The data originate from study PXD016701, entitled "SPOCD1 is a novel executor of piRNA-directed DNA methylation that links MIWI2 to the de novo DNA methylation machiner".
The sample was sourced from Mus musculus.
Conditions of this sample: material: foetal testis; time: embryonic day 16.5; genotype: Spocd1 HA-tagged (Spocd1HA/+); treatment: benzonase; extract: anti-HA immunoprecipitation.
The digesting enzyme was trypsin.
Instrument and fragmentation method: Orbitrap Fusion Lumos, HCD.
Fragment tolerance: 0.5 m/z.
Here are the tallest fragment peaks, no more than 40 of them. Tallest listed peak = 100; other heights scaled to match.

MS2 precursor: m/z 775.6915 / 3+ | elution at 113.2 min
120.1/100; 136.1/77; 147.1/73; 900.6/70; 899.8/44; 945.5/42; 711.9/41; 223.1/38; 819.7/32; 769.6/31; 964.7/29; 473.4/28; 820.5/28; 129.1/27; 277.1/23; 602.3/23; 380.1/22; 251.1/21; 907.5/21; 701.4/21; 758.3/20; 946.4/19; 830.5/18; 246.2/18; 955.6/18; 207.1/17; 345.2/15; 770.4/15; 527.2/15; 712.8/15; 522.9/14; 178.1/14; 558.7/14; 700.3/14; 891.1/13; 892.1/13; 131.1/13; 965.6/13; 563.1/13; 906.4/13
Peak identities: {"y1": 147.1, "y2": 246.2, "y3": 345.2, "y5": 602.3, "y6": 701.4, "y7": 830.5, "y8": 945.5, "y9^2": 522.9, "y13^2": 711.9, "y14^2": 769.6, "y15^2": 819.7, "y16^2": 899.8, "y17^2": 964.7, "b2": 251.1, "b4": 527.2, "y1-H2O": 129.1, "y16-H2O^2": 891.1, "y17-H2O^2": 955.6, "b3-H2O": 380.1, "b10-H2O^2": 558.7, "a2": 223.1, "y4 or y8^2": 473.4, "F immonium": 120.1, "Y immonium": 136.1, "y8 13C": 946.4}
Peptide candidates:
1. YSFEC[Carbamidomethyl]TDGSSFVDEVEKVVK [almost certain, 99%]
Modified residues: carbamidomethylation on C5 | Molecular formula: C102H153N23O37S | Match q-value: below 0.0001 | Species: Mus musculus | Order taken from the database: Y1-S2, G8-F11, E16-K17